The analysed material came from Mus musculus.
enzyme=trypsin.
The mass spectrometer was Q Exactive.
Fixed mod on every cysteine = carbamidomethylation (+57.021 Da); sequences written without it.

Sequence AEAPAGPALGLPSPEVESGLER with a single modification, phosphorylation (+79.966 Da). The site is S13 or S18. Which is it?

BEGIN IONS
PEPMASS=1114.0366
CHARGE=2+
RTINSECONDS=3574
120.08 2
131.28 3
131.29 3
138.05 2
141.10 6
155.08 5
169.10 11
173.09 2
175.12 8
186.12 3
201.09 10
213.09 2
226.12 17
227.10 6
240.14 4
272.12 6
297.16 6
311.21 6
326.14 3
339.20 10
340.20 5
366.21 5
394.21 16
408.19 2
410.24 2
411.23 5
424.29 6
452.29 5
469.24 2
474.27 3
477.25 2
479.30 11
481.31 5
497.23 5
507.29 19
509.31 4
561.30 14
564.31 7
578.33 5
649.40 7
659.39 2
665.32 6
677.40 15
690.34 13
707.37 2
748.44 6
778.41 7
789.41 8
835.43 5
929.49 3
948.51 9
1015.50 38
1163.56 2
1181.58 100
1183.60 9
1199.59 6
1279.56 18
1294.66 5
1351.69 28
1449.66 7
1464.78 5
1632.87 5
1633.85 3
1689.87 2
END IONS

Take y5 at 561.30, y6 at 690.34 and y9 at 1015.50: this evidence fits S13 and not S18. Position of the modification: S13. Written out: AEAPAGPALGLPS[Phospho]PEVESGLER.

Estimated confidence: 99%
Assignments: 141.10: int(AP-28); 155.08: int(GP); 169.10: int(AP); 173.09: a2; 175.12: y1; 201.09: b2; 226.12: int(PAG); 227.10: int(PE); 240.14: int(APA); 272.12: b3; 297.16: int(APAG); 339.20: int(GPAL); 394.21: int(PAGPA); 452.29: int(PALGL); 469.24: a6; 474.27: y4; 497.23: b6; 507.29: int(PAGPAL); 561.30: y5; 665.32: b8; 690.34: y6; 778.41: b9; 789.41: y7; 835.43: b10; 929.49: y19-98^2; 948.51: b11; 1015.50: y9; 1181.58: y11-98; 1279.56: y11; 1294.66: y12-98; 1351.69: y13-98; 1449.66: y13; 1464.78: y14-98; 1689.87: y17-98